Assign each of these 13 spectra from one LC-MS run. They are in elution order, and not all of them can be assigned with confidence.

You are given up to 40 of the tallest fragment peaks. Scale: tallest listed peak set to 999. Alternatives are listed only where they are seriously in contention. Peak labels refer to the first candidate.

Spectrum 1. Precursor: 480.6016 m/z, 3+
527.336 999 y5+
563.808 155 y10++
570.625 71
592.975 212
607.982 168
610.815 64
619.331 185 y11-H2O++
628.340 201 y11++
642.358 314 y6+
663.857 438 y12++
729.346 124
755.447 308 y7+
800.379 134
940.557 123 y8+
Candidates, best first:
#1 LAEEGK(cam)LDPVVGR (confidence 35%)
#2 LAEE(cam)GKLDPVVGR (confidence 30%)
#3 LAE(cam)EGKLDPVVGR (confidence 10%)

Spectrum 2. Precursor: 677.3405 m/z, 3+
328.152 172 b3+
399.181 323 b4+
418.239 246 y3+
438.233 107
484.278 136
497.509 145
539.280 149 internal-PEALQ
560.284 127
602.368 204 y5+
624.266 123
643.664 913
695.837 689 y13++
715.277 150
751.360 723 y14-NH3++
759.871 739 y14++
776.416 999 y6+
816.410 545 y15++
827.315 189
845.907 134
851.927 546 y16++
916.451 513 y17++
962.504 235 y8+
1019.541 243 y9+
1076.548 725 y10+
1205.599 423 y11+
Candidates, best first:
#1 TPEALQGQEGGSVC(pam)ALKDR (confidence 75%)

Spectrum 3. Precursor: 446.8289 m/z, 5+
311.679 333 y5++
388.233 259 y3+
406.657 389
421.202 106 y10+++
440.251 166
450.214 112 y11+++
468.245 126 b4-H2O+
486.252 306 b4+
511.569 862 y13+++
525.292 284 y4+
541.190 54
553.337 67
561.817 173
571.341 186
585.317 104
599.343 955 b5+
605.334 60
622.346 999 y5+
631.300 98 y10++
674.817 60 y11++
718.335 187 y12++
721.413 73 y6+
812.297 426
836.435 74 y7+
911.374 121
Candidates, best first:
#1 KLEDIVPSSHNC(pam)DVPHVNR (confidence 70%)

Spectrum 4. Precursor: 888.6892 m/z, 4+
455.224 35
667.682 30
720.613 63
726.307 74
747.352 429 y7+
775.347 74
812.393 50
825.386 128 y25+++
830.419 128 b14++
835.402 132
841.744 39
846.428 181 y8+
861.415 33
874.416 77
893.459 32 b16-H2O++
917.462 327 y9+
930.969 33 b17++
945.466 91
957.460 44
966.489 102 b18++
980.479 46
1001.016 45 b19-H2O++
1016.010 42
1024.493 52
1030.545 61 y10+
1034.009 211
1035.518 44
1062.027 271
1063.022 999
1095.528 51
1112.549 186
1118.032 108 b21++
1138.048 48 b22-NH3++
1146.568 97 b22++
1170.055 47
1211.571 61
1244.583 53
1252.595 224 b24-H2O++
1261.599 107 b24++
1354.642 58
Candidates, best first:
#1 EWKPKPVVNHNTTQGSGASS(fo)TGETLAVPTEASDK (confidence 10%)
#2 EWKPKPVVNHNTTQGSGAS(fo)STGETLAVPTEASDK (confidence 10%)
#3 EWKPKPVVNHNTTQGSGASST(fo)GETLAVPTEASDK (confidence 10%)

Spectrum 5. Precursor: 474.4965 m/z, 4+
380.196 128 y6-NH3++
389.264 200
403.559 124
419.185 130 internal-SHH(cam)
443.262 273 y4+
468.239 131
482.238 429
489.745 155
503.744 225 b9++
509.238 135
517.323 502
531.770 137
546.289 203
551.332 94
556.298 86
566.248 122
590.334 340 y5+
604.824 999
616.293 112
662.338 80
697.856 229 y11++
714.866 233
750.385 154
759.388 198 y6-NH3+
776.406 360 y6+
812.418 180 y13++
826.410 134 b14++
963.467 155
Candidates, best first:
#1 LGTTQSHH(cam)SLWFAQPK (confidence 20%)
#2 LGTTQSH(cam)HSLWFAQPK (confidence 20%)

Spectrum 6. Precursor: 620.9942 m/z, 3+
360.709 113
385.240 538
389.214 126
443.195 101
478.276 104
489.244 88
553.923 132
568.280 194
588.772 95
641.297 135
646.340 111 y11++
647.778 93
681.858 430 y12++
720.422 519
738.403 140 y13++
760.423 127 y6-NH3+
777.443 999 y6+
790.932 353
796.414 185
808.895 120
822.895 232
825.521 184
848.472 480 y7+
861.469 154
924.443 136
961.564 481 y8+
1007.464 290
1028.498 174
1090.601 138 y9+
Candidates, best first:
#1 AAQDIANSELAPTH(cam)PIR (confidence 35%)

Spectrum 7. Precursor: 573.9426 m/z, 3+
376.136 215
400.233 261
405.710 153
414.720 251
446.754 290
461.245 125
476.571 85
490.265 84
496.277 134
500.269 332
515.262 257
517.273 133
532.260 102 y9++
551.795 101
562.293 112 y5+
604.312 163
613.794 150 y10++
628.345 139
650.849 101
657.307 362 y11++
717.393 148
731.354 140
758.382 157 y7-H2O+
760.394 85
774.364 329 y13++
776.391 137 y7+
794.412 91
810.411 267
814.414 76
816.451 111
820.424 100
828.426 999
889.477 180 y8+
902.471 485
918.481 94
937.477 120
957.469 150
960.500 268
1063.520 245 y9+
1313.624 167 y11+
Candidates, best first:
#1 ATSFSYC(pam)LVDRDSGK (confidence 75%)

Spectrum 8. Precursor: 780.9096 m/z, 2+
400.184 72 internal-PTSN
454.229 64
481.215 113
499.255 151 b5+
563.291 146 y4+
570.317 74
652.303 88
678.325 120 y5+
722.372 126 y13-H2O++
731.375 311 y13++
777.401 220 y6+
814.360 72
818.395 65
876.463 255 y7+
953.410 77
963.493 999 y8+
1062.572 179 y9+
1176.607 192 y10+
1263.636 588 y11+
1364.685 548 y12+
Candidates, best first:
#1 VPTSNVSVVDLTC(cam)R(me) (confidence 70%)
#2 VPTSNVSVVD(me)LTC(cam)R (confidence 15%)

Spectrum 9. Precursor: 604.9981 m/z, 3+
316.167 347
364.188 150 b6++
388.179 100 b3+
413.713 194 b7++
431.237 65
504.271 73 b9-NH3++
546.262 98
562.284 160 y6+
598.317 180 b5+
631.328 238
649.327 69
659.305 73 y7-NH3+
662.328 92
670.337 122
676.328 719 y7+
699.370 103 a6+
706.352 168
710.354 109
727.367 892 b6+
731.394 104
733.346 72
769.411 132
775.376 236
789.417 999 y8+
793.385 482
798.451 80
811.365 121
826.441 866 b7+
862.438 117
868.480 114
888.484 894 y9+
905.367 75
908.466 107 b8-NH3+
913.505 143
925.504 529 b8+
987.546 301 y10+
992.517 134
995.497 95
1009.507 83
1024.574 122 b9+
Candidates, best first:
#1 K(cam)DSPLEVVVLNDSGGVK (confidence 40%)
#2 (cam)-KDSPLEVVVLNDSGGVK (confidence 20%)
#3 KD(cam)SPLEVVVLNDSGGVK (confidence 10%)

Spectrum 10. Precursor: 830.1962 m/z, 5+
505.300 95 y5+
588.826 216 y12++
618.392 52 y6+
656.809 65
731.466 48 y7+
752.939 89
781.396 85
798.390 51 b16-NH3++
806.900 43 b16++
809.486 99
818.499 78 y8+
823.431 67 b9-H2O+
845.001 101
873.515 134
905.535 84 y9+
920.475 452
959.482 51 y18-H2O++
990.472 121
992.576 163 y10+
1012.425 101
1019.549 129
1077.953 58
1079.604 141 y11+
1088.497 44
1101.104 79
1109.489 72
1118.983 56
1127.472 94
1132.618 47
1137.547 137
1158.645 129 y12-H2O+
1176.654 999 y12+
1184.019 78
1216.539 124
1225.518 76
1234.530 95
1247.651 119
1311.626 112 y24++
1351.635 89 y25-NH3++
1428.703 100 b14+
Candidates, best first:
#1 LVAGEQAATSEKDQPSWSNPDMVVDYQPSSSSLITIGSK plus an aluminium ion in place of three protons (+23.958 Da), site not determined (confidence 40%)

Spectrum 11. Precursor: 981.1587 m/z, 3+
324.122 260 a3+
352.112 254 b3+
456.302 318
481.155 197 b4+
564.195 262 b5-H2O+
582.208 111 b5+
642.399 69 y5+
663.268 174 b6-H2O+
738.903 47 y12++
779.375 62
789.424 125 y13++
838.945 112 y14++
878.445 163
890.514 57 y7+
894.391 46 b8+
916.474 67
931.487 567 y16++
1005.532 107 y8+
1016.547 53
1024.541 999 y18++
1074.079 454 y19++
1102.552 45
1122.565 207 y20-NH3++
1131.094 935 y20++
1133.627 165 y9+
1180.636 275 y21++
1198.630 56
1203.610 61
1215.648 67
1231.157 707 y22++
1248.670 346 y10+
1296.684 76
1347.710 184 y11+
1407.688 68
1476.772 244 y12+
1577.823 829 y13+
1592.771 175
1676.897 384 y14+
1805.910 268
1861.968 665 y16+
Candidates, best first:
#1 C(triox)SLETVNVSVGQVTEVDKDTFWPIVK (confidence 85%)
Precursor mass error: +3.9 ppm
Order not shown by the fragments: C1-L3, S9-V10, G11-Q12, T20-F21, W22-K26

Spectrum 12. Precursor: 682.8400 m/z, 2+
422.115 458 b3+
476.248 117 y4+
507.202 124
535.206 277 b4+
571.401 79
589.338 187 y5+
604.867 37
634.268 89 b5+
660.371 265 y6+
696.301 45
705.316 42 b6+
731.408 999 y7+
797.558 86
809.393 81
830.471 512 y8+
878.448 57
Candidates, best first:
#1 (fo)-YDDLVAAIETAR (confidence 85%)
Precursor mass error: +2.6 ppm
Order not shown by the fragments: Y1-D3, E9-R12

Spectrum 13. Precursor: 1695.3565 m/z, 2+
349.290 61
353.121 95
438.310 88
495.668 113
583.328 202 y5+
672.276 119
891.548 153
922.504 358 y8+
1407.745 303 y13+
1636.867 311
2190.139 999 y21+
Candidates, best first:
#1 YM(ox)SPIEAVEYGLIDGVIDGDSIIPLEPVPDR selected as M+1 (confidence 60%)

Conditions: The material is from Arabidopsis thaliana. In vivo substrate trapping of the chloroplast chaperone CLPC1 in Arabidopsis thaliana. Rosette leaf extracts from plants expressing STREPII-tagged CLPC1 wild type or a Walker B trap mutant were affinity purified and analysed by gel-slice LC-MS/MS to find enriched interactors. Sample conditions: material: rosette leaf, StrepTactin affinity eluate. The sample was digested using trypsin. What were the spectra measured on? Q Exactive.